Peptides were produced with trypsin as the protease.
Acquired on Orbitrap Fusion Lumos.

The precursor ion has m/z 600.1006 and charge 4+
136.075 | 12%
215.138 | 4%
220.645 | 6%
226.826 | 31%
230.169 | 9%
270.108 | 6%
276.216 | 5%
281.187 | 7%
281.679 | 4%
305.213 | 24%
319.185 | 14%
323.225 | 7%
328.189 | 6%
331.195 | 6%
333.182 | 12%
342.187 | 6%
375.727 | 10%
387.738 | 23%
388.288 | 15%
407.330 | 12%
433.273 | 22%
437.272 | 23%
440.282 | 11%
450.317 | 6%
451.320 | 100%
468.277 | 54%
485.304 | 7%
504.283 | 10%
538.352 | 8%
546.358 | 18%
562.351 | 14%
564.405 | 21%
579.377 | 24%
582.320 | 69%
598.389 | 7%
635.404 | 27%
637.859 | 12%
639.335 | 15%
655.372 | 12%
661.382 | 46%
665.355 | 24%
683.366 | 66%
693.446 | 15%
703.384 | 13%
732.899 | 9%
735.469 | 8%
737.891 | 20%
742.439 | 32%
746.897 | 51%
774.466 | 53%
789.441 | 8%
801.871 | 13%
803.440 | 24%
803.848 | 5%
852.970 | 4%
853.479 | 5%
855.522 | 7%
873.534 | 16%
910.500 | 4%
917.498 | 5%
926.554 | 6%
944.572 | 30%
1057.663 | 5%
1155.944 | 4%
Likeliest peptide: (tmtpro)-STFRPNPIGMSLVELK(tmtpro) (confidence 99%)
Formula: C96[13C]14H183N23[15N]4O29S | Precursor error: -0.6 ppm | Explained intensity: 26% | Cleavages seen: 8 of 15 | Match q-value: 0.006 | Neutral mass: 2396.373 Da
Assignments: 451.320 y1 | 564.405 y2 | 693.446 y3 | 504.283 b6²⁺ | 637.859 b9²⁺ | 703.384 b10²⁺ | 746.897 b11²⁺ | 803.440 b12²⁺ | 852.970 b13²⁺ | 917.498 b14²⁺ | 737.891 b11-H2O²⁺ | 305.213 intact tag | 853.479 b13²⁺ iso1